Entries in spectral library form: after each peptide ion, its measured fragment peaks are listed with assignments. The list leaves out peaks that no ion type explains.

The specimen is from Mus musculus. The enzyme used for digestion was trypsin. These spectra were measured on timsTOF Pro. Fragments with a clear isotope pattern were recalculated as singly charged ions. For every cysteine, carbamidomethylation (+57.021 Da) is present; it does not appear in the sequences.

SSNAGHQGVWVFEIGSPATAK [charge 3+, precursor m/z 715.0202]
277.116 7 int FE
376.184 3 int VFE
437.233 3 y_9 2+
487.287 21 y_5
503.724 3 b_10-H2O 2+
504.213 3 b_10-NH3 2+
574.316 18 y_6
631.338 100 y_7
682.294 4 b_7
691.804 4 b_13-NH3 2+
739.313 7 b_8
744.422 80 y_8
810.386 2 a_9
838.377 57 b_9
855.451 6 y_9-H2O
873.465 62 y_9
996.457 9 a_10
1002.528 3 y_10-H2O
1020.534 56 y_10
1024.457 74 b_10
1095.528 14 a_11
1106.498 5 b_11-NH3
1123.523 84 b_11
1242.597 13 a_12
1270.591 31 b_12
1305.675 5 y_12
1371.634 5 a_13
1399.636 59 b_13
1569.738 5 b_15
2143.053 3 parent
Conf.: secure